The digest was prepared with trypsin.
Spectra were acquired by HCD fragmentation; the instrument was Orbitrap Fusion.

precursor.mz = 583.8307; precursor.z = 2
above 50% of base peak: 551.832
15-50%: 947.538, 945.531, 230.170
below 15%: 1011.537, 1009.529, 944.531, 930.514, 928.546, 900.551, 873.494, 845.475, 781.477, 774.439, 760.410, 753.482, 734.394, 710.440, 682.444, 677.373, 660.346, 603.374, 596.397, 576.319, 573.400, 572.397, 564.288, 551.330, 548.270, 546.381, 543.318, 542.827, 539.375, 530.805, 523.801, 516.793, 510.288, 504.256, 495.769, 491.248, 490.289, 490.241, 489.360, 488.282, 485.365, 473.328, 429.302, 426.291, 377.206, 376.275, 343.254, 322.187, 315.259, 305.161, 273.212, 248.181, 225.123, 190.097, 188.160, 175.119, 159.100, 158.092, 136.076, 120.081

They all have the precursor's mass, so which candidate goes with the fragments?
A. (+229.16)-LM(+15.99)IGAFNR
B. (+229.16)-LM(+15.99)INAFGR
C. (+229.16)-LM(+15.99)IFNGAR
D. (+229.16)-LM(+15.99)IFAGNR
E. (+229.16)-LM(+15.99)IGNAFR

E, i.e. (+229.16)-LM(+15.99)IGNAFR. How many b and y ions match? 6 for A, 6 for B, 6 for C, 6 for D and 9 for E.

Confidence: 99%
Annotation:
120.081 imm F
158.092 y1-NH3
175.119 y1
230.170 cleaved tag
305.161 y2-NH3
315.259 a1
322.187 y2
343.254 b1
426.291 b2-CH4SO
490.241 y4-NH3
490.289 b2
539.375 b3-CH4SO
551.832 parent-CH4SO++
564.288 y5
596.397 b4-CH4SO
603.374 b3
660.346 y6-NH3
677.373 y6
710.440 b5-CH4SO
760.410 y7-CH4SO
774.439 b5
781.477 b6-CH4SO
845.475 b6
928.546 b7-CH4SO